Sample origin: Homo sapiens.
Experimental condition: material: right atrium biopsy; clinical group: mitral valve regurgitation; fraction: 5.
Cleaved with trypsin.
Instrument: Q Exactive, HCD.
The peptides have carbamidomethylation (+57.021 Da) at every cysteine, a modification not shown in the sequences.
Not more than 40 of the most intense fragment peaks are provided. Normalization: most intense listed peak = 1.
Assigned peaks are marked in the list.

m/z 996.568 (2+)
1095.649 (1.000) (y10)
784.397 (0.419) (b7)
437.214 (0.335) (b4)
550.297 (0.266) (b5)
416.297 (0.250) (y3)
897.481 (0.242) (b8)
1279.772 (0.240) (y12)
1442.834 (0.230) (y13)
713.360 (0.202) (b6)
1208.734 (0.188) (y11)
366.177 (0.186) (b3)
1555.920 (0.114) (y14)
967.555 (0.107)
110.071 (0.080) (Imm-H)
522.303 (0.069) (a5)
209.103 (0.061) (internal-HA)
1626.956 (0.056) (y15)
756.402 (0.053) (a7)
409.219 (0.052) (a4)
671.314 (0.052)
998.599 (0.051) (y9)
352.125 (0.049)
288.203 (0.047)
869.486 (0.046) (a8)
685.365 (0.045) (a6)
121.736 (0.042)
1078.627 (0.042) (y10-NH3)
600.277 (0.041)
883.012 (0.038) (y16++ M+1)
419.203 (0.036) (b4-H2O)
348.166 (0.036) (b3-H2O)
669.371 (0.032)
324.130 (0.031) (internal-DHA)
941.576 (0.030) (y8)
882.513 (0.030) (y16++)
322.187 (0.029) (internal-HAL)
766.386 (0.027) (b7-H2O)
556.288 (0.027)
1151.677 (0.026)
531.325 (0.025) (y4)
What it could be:
#1 LDHALYALPGPTIVDLRK (confidence 99%)
Chemical formula: C92H150N24O25
Matched intensity: 91%
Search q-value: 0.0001
From protein: Heat shock protein beta-3 (HSPB3, Q12988)
Residues: 30-47
Protein's organism: Homo sapiens